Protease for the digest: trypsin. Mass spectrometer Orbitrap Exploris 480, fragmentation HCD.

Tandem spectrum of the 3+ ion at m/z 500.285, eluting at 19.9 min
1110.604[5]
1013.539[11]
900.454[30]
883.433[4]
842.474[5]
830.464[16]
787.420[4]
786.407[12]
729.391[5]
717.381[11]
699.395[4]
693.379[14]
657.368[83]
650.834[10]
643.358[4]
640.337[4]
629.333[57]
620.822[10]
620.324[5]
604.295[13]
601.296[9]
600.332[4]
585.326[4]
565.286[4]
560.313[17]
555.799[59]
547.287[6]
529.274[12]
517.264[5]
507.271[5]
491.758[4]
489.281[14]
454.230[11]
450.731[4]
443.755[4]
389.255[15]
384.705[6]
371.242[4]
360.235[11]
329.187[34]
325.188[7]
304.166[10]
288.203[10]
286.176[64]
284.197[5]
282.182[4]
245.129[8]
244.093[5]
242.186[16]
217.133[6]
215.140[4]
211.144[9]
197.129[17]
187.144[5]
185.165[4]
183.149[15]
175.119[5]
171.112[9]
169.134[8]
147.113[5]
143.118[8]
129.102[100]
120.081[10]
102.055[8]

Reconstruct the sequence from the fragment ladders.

The precursor appears at m/z 500.285 with charge 3+; its neutral mass is 1497.833 Da.

Take water plus a proton (19.018) as the start and read the y series from the C-terminus:
y1 147.113: +128.095 = K
y3 360.235: +213.122 = a gap that fits G + R, or N + V (order open)
y4 489.281: +129.046 = E
y5 560.313: +71.032 = A
y6 657.368: +97.055 = P
y7 786.407: +129.039 = E
y8 900.454: +114.047 = N
y9 1013.539: +113.085 = L/I
Step from the final y ion to the whole peptide (MH+): 485.30 = residues not identified by this step

Beginning at a proton (1.007), read the b ions from the N-terminus:
b2 242.186: +241.179 = a gap that fits K + L/I (order open)
b3 389.255: +147.069 = F
b? 842.474: +453.219 = residues not identified by this step

Given the precursor mass, the b ion at 389.255 and the y ion at 1013.539 break bonds that are 97.05 apart: P

So far the sequence reads {241.179}FPLNEPAE{213.122}K, with masses in place of the unread parts. Mass does not tell L from I, so L stands for either.

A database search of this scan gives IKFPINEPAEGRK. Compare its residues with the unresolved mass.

IK weighs 241.179, for the gap of 241.179.
GR weighs 213.123, for the gap of 213.122.
Peptide mass: 1497.830 Da (calculated).

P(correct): 0.99
Labelled peaks: 147.113 [y1+], 360.235 [y3+], 489.281 [y4+], 560.313 [y5+], 657.368 [y6+], 329.187 [y6++], 786.407 [y7+], 900.454 [y8+], 450.731 [y8++], 1013.539 [y9+], 507.271 [y9++], 555.799 [y10++], 629.333 [y11++], 693.379 [y12++], 242.186 [b2+], 389.255 [b3+], 842.474 [b7+], 129.102 [y1-H2O+], 640.337 [y6-NH3+], 384.705 [y7-H2O++], 883.433 [y8-NH3+], 547.287 [y10-NH3++], 620.324 [y11-H2O++], 620.822 [y11-NH3++], 371.242 [b3-H2O+], 183.149 [internal PI-CO], 211.144 [internal PI], 217.133 [internal FP-CO], 244.093 [internal NE], 245.129 [internal FP], 325.188 [internal PIN], 454.230 [internal PINE], 102.055 [Imm-E], 120.081 [Imm-F]
Likely also present: AVLLSPDGTK (2+, m/z 500.79): 171.112 [b2+], 284.197 [b3+], 517.264 [y5+], 604.295 [y6+], 717.381 [y7+], 830.464 [y8+]